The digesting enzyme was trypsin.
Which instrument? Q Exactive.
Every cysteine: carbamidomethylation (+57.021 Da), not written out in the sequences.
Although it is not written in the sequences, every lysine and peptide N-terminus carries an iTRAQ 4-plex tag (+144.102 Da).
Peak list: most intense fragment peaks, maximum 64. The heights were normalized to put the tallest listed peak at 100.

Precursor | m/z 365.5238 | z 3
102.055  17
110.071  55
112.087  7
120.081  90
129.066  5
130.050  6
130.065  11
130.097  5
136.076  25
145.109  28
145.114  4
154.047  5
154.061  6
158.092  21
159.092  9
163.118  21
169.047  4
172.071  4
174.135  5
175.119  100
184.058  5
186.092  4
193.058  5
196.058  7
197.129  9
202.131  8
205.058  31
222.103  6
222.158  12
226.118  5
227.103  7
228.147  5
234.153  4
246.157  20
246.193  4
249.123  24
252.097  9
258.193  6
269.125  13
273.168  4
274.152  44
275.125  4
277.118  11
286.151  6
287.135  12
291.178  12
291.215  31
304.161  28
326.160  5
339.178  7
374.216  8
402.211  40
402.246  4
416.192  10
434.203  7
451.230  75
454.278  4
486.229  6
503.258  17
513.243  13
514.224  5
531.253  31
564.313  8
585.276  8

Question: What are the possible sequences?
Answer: EQEIFER [secure]

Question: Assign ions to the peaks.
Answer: 102.06 imm(E), 112.09 imm(R-NH3), 120.08 imm(F), 145.11 cleaved tag, 158.09 y1-NH3, 175.12 y1, 226.12 y3++, 246.16 a1, 249.12 internal-FE-CO, 274.15 b1, 277.12 internal-FE, 286.15 y2-H2O, 287.14 y2-NH3, 304.16 y2, 374.22 a2, 402.21 b2, 434.20 y3-NH3, 451.23 y3, 503.26 a3, 513.24 b3-H2O, 514.22 b3-NH3, 531.25 b3, 564.31 y4